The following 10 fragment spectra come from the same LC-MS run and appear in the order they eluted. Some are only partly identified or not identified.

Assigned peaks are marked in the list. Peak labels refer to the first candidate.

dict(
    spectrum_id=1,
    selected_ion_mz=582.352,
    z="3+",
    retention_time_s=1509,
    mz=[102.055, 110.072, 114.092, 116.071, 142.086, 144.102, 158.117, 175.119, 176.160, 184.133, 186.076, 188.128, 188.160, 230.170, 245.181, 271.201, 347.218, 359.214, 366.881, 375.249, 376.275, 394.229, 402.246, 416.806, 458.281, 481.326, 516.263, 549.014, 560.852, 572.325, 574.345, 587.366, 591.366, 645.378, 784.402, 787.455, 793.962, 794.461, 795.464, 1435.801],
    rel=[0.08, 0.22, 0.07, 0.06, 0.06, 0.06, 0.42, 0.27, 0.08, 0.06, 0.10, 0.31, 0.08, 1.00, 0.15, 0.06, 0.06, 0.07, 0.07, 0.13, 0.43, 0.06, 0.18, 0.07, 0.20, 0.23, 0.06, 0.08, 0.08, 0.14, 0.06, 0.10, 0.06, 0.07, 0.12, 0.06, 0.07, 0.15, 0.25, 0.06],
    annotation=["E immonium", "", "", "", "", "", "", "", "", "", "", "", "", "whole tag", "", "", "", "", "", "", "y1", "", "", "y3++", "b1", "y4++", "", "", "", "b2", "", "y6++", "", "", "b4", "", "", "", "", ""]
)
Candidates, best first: {"[TMT6plex]-K[Succinyl]NPDEVK[TMT6plex]K[TMT6plex]": "90%"}
Theoretical neutral mass: 1744.0339 Da

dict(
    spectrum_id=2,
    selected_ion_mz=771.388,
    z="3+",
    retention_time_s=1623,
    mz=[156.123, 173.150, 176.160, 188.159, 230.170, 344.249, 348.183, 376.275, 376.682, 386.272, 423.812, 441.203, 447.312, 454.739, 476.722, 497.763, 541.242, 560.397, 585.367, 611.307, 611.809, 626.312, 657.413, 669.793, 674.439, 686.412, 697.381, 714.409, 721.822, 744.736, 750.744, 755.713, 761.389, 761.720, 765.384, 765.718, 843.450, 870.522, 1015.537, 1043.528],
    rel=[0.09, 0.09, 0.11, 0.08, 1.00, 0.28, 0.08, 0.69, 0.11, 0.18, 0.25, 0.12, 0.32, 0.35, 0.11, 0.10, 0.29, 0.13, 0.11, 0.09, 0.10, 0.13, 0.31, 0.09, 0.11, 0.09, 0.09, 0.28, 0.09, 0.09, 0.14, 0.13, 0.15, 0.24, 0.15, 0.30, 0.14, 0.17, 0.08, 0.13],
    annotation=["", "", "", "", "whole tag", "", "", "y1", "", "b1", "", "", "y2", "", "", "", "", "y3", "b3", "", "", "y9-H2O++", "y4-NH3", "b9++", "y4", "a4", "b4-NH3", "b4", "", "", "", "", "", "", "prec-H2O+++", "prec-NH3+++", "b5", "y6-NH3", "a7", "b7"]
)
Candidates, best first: {"[TMT6plex]-RQAEEAEEQSNVNLAK[TMT6plex], carrying a calcium ion in place of two protons (+37.947 Da) at an undetermined site": "90%"}

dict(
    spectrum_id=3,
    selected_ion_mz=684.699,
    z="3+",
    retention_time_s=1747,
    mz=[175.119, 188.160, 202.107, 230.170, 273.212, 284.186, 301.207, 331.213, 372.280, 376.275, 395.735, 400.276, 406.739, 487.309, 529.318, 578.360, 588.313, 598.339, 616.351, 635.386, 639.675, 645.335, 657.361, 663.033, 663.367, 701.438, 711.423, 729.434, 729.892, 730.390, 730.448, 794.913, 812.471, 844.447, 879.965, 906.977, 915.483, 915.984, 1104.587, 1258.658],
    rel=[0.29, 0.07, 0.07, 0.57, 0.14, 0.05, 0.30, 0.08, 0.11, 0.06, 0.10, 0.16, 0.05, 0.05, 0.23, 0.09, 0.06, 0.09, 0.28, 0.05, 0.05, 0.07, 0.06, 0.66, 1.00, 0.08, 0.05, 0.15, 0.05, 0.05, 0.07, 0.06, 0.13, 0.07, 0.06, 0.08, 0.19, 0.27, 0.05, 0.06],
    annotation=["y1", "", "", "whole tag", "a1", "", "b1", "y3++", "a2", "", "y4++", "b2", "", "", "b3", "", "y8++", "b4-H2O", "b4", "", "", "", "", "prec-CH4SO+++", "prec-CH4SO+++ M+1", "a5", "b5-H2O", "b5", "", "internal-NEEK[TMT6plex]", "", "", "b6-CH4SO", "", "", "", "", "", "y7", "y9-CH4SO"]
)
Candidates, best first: {"[TMT6plex]-AVESLM[Oxidation]AANEEK[TMT6plex]ER with an M+1 precursor": "99%"}
Theoretical neutral mass: 2050.0771 Da

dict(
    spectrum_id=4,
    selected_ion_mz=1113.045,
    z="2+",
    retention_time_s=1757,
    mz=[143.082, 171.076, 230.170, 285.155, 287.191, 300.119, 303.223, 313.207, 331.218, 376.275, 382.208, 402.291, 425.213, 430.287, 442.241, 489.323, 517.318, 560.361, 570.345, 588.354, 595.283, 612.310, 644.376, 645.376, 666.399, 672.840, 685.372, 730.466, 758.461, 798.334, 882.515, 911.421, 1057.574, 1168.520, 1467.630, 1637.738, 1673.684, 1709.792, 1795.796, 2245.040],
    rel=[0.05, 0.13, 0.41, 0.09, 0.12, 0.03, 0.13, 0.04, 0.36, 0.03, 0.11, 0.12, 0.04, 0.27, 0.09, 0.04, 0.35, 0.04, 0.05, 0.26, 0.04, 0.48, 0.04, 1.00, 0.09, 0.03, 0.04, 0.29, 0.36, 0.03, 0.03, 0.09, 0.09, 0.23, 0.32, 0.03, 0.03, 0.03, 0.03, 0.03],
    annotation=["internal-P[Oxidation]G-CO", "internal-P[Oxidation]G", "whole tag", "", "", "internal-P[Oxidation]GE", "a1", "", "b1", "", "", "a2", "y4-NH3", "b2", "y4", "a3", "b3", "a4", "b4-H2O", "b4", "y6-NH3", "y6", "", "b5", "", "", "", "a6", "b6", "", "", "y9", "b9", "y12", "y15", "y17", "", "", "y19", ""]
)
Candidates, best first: {"[TMT6plex]-TVSAGIP[Oxidation]GEP[Oxidation]GSP[Oxidation]GEP[Oxidation]GPP[Oxidation]GR": "70%"}

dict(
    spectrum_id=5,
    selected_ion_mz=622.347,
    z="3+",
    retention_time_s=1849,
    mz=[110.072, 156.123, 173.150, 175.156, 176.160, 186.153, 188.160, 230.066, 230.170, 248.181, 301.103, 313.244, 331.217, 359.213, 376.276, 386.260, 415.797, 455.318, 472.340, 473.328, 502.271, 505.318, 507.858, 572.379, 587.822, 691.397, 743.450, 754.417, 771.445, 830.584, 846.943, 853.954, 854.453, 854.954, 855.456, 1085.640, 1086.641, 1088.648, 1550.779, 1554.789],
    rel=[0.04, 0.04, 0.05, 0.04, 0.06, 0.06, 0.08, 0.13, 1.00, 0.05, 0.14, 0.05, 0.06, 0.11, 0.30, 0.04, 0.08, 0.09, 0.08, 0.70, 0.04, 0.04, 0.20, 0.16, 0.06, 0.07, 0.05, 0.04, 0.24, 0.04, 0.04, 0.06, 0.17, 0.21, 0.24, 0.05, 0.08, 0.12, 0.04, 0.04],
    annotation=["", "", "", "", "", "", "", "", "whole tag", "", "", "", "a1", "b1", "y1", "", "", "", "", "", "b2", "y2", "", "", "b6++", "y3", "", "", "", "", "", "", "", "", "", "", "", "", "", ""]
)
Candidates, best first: {"[TMT6plex]-EE[Methyl]GK[TMT6plex]EEWEK[TMT6plex]": "35%"}

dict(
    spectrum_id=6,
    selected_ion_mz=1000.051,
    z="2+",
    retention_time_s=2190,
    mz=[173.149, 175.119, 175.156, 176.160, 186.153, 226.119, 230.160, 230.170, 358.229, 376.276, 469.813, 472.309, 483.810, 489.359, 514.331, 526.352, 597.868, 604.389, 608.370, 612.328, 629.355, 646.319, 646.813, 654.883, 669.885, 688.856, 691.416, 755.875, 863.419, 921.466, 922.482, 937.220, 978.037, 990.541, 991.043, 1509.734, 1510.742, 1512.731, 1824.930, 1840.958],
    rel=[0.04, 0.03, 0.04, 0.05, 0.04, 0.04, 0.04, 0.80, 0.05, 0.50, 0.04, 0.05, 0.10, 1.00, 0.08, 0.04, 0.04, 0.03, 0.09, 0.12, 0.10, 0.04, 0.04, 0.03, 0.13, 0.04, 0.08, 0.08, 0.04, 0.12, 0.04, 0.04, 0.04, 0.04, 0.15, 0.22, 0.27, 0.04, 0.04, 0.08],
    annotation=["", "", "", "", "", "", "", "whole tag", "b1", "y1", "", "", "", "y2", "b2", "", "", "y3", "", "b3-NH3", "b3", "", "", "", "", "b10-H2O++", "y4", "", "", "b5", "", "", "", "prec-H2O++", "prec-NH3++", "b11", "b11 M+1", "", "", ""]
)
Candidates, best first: {"[TMT6plex]-QRDYETATLSDIK[TMT6plex] with an M+1 precursor": "99%"}
Theoretical neutral mass: 1997.0835 Da

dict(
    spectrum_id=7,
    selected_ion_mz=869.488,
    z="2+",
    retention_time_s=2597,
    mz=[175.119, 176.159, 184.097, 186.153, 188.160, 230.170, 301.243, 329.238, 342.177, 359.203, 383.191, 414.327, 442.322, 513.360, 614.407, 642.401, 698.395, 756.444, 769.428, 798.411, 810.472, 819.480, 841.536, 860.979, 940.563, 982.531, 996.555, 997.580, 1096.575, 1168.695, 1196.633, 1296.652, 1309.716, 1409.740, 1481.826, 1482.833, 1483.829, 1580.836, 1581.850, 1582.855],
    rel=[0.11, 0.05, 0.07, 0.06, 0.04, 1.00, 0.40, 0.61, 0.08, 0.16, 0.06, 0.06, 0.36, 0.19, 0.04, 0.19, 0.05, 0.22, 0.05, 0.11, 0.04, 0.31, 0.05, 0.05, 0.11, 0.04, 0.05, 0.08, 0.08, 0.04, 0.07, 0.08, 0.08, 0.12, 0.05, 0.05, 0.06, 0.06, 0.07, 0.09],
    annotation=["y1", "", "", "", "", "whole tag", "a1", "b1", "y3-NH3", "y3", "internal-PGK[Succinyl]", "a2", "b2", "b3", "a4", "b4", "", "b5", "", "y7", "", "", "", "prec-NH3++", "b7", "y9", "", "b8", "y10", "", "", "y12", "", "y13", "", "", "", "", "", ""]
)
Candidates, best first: {"[TMT6plex]-VLAENLAGPGK[Succinyl]PSR": "85%"}
Theoretical neutral mass: 1736.9624 Da

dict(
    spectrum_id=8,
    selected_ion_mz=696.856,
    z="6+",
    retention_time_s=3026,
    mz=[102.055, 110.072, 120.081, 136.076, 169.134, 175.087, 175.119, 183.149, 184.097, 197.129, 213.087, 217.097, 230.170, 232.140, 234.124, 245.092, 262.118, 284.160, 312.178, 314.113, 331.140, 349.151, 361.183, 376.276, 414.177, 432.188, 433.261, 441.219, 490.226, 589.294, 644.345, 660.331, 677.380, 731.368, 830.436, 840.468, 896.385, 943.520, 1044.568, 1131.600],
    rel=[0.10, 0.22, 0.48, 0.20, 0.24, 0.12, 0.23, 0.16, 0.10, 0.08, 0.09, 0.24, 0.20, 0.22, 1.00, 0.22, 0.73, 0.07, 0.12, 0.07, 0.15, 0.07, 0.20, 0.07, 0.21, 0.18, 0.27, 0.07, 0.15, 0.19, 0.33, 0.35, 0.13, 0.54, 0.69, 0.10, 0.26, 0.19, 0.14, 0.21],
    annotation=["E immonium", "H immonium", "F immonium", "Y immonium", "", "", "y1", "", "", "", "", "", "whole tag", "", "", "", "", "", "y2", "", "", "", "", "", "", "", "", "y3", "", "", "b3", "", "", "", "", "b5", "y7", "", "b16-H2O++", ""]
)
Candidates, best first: {"[TMT6plex]-EGK[Succinyl]PVYISLPHFLHASPDVSEPIEGLHPNEDEHR with an M+1 precursor": "40%"}

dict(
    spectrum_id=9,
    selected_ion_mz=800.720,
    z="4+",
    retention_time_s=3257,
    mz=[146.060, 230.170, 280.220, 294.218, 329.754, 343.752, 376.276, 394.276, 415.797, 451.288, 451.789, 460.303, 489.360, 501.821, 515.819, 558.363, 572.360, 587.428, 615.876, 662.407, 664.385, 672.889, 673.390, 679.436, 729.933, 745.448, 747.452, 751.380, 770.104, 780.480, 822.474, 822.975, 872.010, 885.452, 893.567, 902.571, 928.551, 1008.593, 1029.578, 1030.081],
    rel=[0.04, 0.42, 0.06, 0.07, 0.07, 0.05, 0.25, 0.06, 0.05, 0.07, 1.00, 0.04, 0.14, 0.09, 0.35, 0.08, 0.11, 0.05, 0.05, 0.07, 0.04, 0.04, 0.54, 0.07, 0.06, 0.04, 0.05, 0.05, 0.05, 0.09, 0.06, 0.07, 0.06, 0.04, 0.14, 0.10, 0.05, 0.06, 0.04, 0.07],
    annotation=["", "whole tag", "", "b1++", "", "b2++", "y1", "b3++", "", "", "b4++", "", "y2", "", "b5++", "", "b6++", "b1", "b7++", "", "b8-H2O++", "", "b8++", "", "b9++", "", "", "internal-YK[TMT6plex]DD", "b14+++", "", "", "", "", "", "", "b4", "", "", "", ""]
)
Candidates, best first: {"[TMT6plex]-K[TMT6plex]VTDQISDIVYK[TMT6plex]DDLTWLK[TMT6plex] with an M+3 precursor": "99%"}
Theoretical neutral mass: 3195.8566 Da

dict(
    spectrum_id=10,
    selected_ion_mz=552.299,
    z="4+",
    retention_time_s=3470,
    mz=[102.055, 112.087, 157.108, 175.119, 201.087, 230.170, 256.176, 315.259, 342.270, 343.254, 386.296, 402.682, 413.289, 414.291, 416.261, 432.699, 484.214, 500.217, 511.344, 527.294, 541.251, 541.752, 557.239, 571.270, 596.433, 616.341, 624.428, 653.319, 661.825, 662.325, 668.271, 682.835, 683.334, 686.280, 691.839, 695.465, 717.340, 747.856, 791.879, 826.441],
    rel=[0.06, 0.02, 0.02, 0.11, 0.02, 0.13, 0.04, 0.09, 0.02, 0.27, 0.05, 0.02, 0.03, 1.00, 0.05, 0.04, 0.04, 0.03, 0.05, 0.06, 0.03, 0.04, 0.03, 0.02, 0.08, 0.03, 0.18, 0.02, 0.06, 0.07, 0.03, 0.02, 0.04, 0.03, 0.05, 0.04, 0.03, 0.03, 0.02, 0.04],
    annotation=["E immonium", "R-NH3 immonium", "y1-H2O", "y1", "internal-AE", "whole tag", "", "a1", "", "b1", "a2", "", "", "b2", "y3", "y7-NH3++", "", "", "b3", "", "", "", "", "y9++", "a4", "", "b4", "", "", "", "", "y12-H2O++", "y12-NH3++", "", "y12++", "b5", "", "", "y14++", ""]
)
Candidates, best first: {"[TMT6plex]-IAPLAEGALPYNLAELQR, carrying a calcium ion in place of two protons (+37.947 Da) at an undetermined site": "90%"}

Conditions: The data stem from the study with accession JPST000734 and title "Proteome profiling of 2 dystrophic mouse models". Sample organism: Mus musculus. Conditions of this sample: strain: C57BL/6 background; material: tibialis anterior muscle; health: mixed: healthy and Duchenne muscular dystrophy models; multiplexed genotypes: wild type, mdx, mdx52 (3 mice each); fraction: IEF fraction 52. Proteolytic enzyme: trypsin. Run on Q Exactive, fragmented with HCD.